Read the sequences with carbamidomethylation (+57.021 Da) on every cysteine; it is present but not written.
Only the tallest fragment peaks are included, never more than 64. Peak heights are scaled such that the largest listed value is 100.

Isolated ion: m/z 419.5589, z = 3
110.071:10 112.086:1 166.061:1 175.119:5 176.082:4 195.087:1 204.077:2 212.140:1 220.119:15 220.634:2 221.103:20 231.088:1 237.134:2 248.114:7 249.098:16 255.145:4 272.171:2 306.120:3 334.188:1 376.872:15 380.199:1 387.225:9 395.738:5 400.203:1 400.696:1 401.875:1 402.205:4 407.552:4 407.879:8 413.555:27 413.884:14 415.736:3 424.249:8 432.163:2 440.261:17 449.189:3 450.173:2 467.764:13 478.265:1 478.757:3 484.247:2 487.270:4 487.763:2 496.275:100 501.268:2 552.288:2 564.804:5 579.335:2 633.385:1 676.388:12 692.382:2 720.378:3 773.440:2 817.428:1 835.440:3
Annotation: immonium H (110.071), immonium R-17 (112.086), y1 (175.119), int. HG (195.087), y4(2+) (220.634), b2-18 (248.114), b2-17 (249.098), y2-17 (255.145), y2 (272.171), b3-17 (306.120), y11(3+) (376.872), y7-17(2+) (387.225), y7(2+) (395.738), b8-18(2+) (400.203), b8-17(2+) (400.696), precursor-18(3+) (413.555), precursor-17(3+) (413.884), y8-17(2+) (415.736), y8(2+) (424.249), y4 (440.261), b5-18 (449.189), b5-17 (450.173), y9(2+) (467.764), b10-18(2+) (484.247), y10-18(2+) (487.270), y10-17(2+) (487.763), y10(2+) (496.275), y11(2+) (564.804), y5-17 (579.335), y6-17 (676.388), y7-17 (773.440)
Putative peptide: QHGSGPPRPAPR, 99%
Formula: C53H85N21O15 | Calculated mass: 1255.6534 Da | Precursor mass error: +1.2 ppm | Matched intensity: 78% | Bond coverage: 8 of 11 | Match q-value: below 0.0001 | Source protein: Rhoptry neck protein RON5 (RON5, S8ERS3) | Protein positions: 88-99 | Species: Toxoplasma gondii | Observed mass: 1255.655 Da | Order taken from the database: P6-R8, P9-A10

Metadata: The origin of the sample is Toxoplasma gondii ME49. Sample conditions: strain: ME49; extract: in-gel tryptic digest. The protease used was trypsin. The data come from Orbitrap Eclipse.